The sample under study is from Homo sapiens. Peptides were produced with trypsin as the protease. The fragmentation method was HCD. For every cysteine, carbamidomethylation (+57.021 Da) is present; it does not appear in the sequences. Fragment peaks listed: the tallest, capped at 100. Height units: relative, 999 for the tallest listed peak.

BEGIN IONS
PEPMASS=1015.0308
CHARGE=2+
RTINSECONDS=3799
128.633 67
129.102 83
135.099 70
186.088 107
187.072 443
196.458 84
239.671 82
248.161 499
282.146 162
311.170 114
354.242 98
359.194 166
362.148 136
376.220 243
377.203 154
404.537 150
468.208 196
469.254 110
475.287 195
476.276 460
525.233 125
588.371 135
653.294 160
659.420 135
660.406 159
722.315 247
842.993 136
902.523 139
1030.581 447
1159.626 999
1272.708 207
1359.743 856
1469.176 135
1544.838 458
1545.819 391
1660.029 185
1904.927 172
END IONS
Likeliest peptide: EGLGQGQSLEQLEALVQ[+0.9840]TK
Confidence: likely
Other contenders: EGLGQGQSLEQ[+0.9840]LEALVQTK [long shot]
The peaks do not settle the modification site.
Taxon: Homo sapiens; Measured neutral mass: 2028.047 Da
What each peak is for the leading candidate: {"y1-18": 129.102, "internal-GQ": 186.088, "b2": 187.072, "y2": 248.161, "b3-18": 282.146, "y3-18": 359.194, "y3": 377.203, "b5-17": 468.208, "y4": 476.276, "b6-17": 525.233, "b7-17": 653.294, "y8": 902.523, "y9": 1030.581, "y10": 1159.626, "y11": 1272.708, "y12": 1359.743}